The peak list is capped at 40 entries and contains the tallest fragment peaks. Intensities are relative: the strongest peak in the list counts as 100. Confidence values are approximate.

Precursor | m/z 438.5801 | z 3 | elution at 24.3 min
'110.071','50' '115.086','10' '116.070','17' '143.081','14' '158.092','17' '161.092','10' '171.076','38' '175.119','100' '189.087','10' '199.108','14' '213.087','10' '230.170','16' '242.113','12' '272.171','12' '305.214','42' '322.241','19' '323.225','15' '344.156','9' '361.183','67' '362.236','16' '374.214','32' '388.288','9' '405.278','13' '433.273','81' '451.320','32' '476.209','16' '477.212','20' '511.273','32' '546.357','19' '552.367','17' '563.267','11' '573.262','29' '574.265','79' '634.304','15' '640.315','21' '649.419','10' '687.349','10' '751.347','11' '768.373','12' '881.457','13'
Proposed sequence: [TMTpro]-QLQEHAQR
Chance of being right: 0.99
Not ruled out: none
Mods: a TMTpro tag on the N-terminus
Chemical formula: C49[13C]7H93N17[15N]2O17
Monoisotopic mass: 1312.7172 Da
Bonds covered: 6 of 7
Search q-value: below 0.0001
Neutral mass: 1312.718 Da
Identified fragments: 175.119 -> y1, 374.214 -> y3, 511.273 -> y4, 640.315 -> y5, 768.373 -> y6, 881.457 -> y7, 433.273 -> b1, 546.357 -> b2, 158.092 -> y1-NH3, 751.347 -> y6-NH3, 405.278 -> a1, 110.071 -> imm. H, 305.214 -> tag ion

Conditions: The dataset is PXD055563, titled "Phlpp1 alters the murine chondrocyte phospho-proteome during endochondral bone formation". The sample analysed here came from Mus musculus. Conditions of this sample: material: chondrocytes; extract: total protein (unenriched); fraction: 06. Digest: trypsin. Mass spectrometer used: Orbitrap Fusion Lumos.